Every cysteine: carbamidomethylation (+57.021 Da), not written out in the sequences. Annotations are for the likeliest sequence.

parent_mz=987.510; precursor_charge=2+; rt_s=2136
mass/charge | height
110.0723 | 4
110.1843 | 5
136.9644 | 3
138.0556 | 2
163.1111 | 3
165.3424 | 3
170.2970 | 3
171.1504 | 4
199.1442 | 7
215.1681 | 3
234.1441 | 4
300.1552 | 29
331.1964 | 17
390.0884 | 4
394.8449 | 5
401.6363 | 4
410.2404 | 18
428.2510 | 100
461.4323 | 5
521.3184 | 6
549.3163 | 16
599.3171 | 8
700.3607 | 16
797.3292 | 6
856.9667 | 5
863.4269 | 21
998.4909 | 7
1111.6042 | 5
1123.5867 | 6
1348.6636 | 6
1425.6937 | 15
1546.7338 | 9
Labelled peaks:
234.14  y2+
331.20  y3+
428.25  y4+
599.32  y6+
700.36  y7+
863.43  y8+
1123.59  y10+
1425.69  y13+
199.14  b2+
549.32  b6+
998.49  b10+
1111.60  b11+
410.24  y4-H2O+
171.15  a2+
521.32  a6+
110.07  imm. H
Peptide: VVVGGHSNTFLYTGNPPSK, high
Molecular formula: C89H136N24O27
Neutral mass: 1973.005 Da

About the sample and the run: The sample derives from Homo sapiens. Peptide fragmentation: HCD.